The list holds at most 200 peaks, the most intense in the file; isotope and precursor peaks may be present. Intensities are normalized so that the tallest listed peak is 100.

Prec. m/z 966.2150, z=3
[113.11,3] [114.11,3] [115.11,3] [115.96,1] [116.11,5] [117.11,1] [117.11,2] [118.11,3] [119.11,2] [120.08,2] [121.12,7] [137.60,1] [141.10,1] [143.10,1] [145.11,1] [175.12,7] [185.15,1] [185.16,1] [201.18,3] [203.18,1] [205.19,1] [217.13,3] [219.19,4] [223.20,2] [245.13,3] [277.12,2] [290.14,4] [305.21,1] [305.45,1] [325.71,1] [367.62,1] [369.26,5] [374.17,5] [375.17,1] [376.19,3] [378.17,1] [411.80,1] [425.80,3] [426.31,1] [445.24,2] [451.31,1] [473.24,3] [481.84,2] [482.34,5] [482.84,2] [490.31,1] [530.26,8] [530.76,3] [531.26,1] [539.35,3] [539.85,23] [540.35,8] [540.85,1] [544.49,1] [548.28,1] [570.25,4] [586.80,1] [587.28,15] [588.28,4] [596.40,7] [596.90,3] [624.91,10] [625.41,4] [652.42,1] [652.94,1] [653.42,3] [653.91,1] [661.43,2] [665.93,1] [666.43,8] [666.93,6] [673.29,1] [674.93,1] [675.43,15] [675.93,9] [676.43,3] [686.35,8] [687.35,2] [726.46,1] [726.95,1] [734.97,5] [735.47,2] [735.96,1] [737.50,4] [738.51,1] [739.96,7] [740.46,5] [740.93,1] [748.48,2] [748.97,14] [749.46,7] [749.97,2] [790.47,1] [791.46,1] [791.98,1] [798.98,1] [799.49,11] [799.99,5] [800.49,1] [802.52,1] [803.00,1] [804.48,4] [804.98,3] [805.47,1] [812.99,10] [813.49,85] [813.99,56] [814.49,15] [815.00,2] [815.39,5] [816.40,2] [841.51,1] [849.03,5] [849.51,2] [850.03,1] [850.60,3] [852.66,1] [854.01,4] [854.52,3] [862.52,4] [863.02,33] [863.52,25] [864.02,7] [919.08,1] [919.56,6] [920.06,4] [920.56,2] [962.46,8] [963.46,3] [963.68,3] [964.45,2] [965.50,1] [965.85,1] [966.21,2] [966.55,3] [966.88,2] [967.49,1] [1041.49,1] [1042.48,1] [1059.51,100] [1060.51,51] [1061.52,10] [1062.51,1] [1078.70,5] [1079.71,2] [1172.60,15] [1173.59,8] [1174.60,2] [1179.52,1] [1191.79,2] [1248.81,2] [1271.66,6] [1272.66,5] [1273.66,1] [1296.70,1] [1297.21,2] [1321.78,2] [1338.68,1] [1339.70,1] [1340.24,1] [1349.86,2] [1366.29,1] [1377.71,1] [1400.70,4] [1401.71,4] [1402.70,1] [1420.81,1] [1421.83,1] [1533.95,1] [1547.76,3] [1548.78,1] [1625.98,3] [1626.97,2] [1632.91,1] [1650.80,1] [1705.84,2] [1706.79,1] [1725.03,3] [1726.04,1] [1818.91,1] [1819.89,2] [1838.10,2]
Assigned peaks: [(175.12, "y1+"), (290.14, "y2+"), (587.28, "y5+"), (686.35, "y6+"), (815.39, "y7+"), (962.46, "y8+"), (1059.51, "y9+"), (530.26, "y9++"), (1172.60, "y10+"), (586.80, "y10++"), (1271.66, "y11+"), (1400.70, "y12+"), (1547.76, "y13+"), (1705.84, "y15+"), (1818.91, "y16+"), (737.50, "b1+"), (369.26, "b1++"), (850.60, "b2+"), (425.80, "b2++"), (963.68, "b3+"), (482.34, "b3++"), (1078.70, "b4+"), (539.85, "b4++"), (1191.79, "b5+"), (596.40, "b5++"), (1248.81, "b6+"), (624.91, "b6++"), (1349.86, "b7+"), (675.43, "b7++"), (748.97, "b8++"), (1625.98, "b9+"), (813.49, "b9++"), (1725.03, "b10+"), (863.02, "b10++"), (1838.10, "b11+"), (919.56, "b11++"), (570.25, "y5-NH3+"), (1041.49, "y9-H2O+"), (1042.48, "y9-NH3+"), (666.43, "b7-H2O++"), (739.96, "b8-H2O++"), (804.48, "b9-H2O++"), (854.01, "b10-H2O++"), (966.21, "prec+++"), (217.13, "internal-PF-CO"), (245.13, "internal-PF"), (277.12, "internal-FE"), (374.17, "internal-PFE"), (376.19, "internal-FEV"), (378.17, "internal-TFE"), (473.24, "internal-PFEV"), (305.21, "whole tag"), (113.11, "tag reporter"), (114.11, "tag reporter"), (115.11, "tag reporter"), (116.11, "tag reporter"), (117.11, "tag reporter"), (117.11, "tag reporter"), (118.11, "tag reporter"), (119.11, "tag reporter"), (121.12, "tag reporter"), (375.17, "internal-PFE 13C"), (482.84, "b3++ 13C"), (530.76, "y9++ 13C"), (531.26, "y9++ 13C2"), (540.35, "b4++ 13C"), (540.85, "b4++ 13C2"), (588.28, "y5+ 13C"), (596.90, "b5++ 13C"), (625.41, "b6++ 13C"), (666.93, "b7-H2O++ 13C"), (675.93, "b7++ 13C"), (676.43, "b7++ 13C2"), (687.35, "y6+ 13C"), (738.51, "b1+ 13C"), (740.46, "b8-H2O++ 13C"), (749.46, "b8++ 13C"), (749.97, "b8++ 13C2"), (804.98, "b9-H2O++ 13C"), (813.99, "b9++ 13C"), (814.49, "b9++ 13C2"), (854.52, "b10-H2O++ 13C"), (863.52, "b10++ 13C"), (864.02, "b10++ 13C2"), (920.06, "b11++ 13C"), (963.46, "y8+ 13C"), (966.55, "prec+++ 13C"), (966.88, "prec+++ 13C2"), (1060.51, "y9+ 13C"), (1061.52, "y9+ 13C2"), (1173.59, "y10+ 13C"), (1174.60, "y10+ 13C2"), (1272.66, "y11+ 13C"), (1273.66, "y11+ 13C2"), (1401.71, "y12+ 13C"), (1548.78, "y13+ 13C"), (1626.97, "b9+ 13C"), (1726.04, "b10+ 13C")]
Likeliest peptide: (+304.21)-K(+304.21)LIDLGTFEVIPFEVPAEDR (99%)
Modified residues: an iTRAQ 8-plex tag on the N-terminus and an iTRAQ 8-plex tag on K1; Precursor mass error: +0.8 ppm; Share of listed intensity explained: 85%; Bond coverage: 17 of 19; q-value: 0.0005; Protein match: GLNA, glutamine synthase (GLNA, B7G6Q6); Residues: 449-468; Taxon: Phaeodactylum tricornutum

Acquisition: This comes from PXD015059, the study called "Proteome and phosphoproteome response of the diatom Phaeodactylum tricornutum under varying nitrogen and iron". Derived from Phaeodactylum tricornutum. Conditions of this sample: material: cells. Digestion of the proteins employed trypsin. Data were collected on LTQ Orbitrap Velos.